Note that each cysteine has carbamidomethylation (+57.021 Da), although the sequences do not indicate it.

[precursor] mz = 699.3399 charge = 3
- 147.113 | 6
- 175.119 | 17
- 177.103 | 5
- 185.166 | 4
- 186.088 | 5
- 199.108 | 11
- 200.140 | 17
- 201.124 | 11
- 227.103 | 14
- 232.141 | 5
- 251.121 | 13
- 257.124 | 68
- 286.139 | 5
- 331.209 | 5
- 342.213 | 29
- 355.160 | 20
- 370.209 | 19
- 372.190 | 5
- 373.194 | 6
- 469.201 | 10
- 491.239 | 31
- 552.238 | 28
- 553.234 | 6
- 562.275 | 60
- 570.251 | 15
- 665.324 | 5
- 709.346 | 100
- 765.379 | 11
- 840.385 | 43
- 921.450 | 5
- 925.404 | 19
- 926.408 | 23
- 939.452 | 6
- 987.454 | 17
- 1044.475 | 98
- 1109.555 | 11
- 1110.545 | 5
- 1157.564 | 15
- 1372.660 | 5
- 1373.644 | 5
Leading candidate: AANIPEQNTIGFMFACVGR [99%]
Precursor error: -0.0 ppm
Matched intensity: 78%
Bonds covered: 13 of 18
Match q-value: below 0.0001
Organism: Mus musculus
Measured neutral mass: 2094.998 Da
Order not shown by the fragments: A1-N3, P5-Q7, N8-T9
Annotation:
- 147.113 | 6 = ?
- 175.119 | 17 = y1
- 177.103 | 5 = ?
- 185.166 | 4 = ?
- 186.088 | 5 = int AN
- 199.108 | 11 = int PE-CO
- 200.140 | 17 = ?
- 201.124 | 11 = ?
- 227.103 | 14 = int PE
- 232.141 | 5 = y2
- 251.121 | 13 = ?
- 257.124 | 68 = b3
- 286.139 | 5 = ?
- 331.209 | 5 = y3
- 342.213 | 29 = a4
- 355.160 | 20 = int PEQ
- 370.209 | 19 = b4
- 372.190 | 5 = ?
- 373.194 | 6 = ?
- 469.201 | 10 = int PEQN
- 491.239 | 31 = y4
- 552.238 | 28 = ?
- 553.234 | 6 = ?
- 562.275 | 60 = y5
- 570.251 | 15 = int PEQNT
- 665.324 | 5 = ?
- 709.346 | 100 = y6
- 765.379 | 11 = ?
- 840.385 | 43 = y7
- 921.450 | 5 = b9-H2O
- 925.404 | 19 = ?
- 926.408 | 23 = ?
- 939.452 | 6 = b9
- 987.454 | 17 = y8
- 1044.475 | 98 = y9
- 1109.555 | 11 = b11
- 1110.545 | 5 = ?
- 1157.564 | 15 = y10
- 1372.660 | 5 = y12
- 1373.644 | 5 = ?

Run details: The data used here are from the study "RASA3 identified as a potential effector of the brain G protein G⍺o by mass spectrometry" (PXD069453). The origin of the sample is Mus musculus. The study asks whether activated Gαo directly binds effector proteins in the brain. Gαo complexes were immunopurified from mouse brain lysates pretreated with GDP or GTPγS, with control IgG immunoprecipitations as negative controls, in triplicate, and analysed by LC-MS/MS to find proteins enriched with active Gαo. Sample details: material: whole brain lysate immunoprecipitate; treatment: anti-Gαo IP, GDP; dose: 100 µM nucleotide; extract: gel plug in-gel tryptic digest. The proteins underwent trypsin digestion. Peptides were fragmented with HCD and the spectra were recorded on Q Exactive Plus.